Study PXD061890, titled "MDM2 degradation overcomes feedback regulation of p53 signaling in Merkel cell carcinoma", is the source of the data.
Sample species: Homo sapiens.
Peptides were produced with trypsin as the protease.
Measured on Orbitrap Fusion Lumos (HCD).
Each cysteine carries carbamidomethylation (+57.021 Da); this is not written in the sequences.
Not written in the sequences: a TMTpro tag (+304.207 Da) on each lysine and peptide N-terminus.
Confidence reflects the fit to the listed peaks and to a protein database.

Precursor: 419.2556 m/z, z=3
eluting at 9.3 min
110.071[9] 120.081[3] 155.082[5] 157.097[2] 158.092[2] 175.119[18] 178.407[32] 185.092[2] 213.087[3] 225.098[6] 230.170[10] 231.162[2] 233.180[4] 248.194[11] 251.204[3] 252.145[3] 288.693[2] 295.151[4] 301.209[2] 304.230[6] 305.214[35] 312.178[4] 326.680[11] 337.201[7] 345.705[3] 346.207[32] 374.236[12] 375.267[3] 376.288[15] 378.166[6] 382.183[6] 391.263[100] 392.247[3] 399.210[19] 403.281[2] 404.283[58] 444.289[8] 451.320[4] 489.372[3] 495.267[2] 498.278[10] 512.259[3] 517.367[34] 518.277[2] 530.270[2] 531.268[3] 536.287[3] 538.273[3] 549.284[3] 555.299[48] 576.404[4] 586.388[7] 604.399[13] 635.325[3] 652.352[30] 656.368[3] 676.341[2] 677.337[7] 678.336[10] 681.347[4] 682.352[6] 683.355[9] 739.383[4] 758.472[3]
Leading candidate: VLSPGVSHR
Conf.: 90%
Competing matches: none in contention
Theoretical neutral mass: 1254.7369 Da
Explained intensity: 53%
Bond coverage: 8 of 8
Observed mass: 1254.745 Da
Residues whose order the peaks leave open: none
What each peak is:
Imm-H: 110.07
internal PG: 155.08
internal GV: 157.10
y1-NH3: 158.09
y1: 175.12
internal SP: 185.09
internal SH: 225.10
y2-NH3: 295.15
intact tag: 305.21
y2: 312.18
y6++: 326.68
a1: 376.29
y3-NH3: 382.18
y3: 399.21
b1: 404.28
a2: 489.37
y4: 498.28
b2: 517.37
y5-NH3: 538.27
y5: 555.30
a3: 576.40
b3-H2O: 586.39
b3: 604.40
y6-NH3: 635.33
y6: 652.35
y7: 739.38
b5: 758.47